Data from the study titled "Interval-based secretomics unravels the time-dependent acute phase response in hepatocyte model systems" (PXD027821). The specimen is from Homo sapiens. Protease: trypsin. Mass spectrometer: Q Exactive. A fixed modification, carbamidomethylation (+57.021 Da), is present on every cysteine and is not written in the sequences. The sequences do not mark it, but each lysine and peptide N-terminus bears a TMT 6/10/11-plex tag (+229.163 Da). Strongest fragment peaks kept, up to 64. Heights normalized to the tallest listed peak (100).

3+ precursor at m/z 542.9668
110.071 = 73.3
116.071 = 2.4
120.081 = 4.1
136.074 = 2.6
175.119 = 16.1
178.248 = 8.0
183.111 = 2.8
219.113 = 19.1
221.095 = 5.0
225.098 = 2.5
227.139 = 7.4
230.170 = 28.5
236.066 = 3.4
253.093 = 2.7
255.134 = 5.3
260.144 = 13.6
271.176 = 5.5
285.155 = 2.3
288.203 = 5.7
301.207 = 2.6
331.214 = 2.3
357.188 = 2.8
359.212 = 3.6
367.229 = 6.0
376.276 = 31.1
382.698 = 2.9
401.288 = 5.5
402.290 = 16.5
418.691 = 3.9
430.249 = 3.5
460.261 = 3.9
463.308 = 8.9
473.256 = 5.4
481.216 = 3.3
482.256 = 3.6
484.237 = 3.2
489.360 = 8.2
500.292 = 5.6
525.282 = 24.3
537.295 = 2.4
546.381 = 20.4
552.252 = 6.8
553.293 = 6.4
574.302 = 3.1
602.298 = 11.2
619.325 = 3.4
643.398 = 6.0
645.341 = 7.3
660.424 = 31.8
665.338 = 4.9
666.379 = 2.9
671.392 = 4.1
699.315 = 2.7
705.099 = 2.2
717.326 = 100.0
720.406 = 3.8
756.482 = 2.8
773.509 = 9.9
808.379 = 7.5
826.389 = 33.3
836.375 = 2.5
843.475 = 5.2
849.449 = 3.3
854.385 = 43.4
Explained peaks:
376.276: y1+ +K
489.360: y2+ +L
546.381: y3+ +G
660.424: y4+ +N
773.509: y5+ +L
359.212: b1+ +E
473.256: b2+ +N
602.298: b3+ +E
717.326: b4+ +D
854.385: b5+ +H
484.237: b6++ +L
643.398: y4-NH3+
756.482: y5-NH3+
699.315: b4-H2O+
836.375: b5-H2O+
418.691: b5-H2O++
331.214: a1+
574.302: a3+
826.389: a5+
537.295: prec-NH3+++
225.098: int. DH-CO
253.093: int. DH
285.155: int. LNG
110.071: imm H
230.170: tag ion
Assignment: ENEDHLNGLK (prob. 0.99)
Modified residues: only the fixed ones
Elemental formula: C64[13C]8H117N17[15N]2O23
Theoretical neutral mass: 1625.8779 Da
Bonds covered: 9 of 9
From protein: Laminin subunit alpha-2 (LAMA2, P24043)
Order taken from the database: none